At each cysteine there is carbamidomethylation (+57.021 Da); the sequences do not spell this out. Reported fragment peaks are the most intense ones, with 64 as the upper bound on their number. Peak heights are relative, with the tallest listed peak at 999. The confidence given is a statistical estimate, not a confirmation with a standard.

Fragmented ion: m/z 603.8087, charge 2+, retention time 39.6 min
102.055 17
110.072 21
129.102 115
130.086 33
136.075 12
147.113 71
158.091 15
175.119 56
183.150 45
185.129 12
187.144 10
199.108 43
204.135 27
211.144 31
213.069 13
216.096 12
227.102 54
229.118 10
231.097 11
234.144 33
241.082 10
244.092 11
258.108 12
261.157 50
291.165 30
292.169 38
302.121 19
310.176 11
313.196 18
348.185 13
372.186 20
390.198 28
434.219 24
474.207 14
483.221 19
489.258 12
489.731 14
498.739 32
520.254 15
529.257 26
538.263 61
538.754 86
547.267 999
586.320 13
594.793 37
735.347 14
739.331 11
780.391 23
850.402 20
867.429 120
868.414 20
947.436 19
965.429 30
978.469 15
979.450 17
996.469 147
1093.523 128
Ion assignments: 147.113 [y1+]; 234.144 [y2+]; 348.185 [y3+]; 780.391 [y6+]; 867.429 [y7+]; 434.219 [y7++]; 996.469 [y8+]; 498.739 [y8++]; 1093.523 [y9+]; 547.267 [y9++]; 211.144 [b2+]; 129.102 [y1-H2O+]; 130.086 [y1-NH3+]; 850.402 [y7-NH3+]; 978.469 [y8-H2O+]; 979.450 [y8-NH3+]; 489.731 [y8-H2O++]; 538.263 [y9-H2O++]; 538.754 [y9-NH3++]; 183.150 [a2+]; 199.108 [int(PE-CO)]; 216.096 [int(EN-CO)]; 227.102 [int(PE)]; 244.092 [int(EN)]; 102.055 [imm(E)]
Best hit: IPESFRENSK
Confidence: 99%
Mods: none | Chemical formula: C52H83N15O18 | Matched intensity: 77% | Bonds covered: 7 of 9 | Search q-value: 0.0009 | From protein: Stomatin (Stom, P54116) | Species: Mus musculus | Precursor neutral mass: 1205.603 Da | Residues whose order the peaks leave open: F5-E7

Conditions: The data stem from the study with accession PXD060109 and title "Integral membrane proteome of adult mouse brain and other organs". The sample derives from Mus musculus. Digest: trypsin.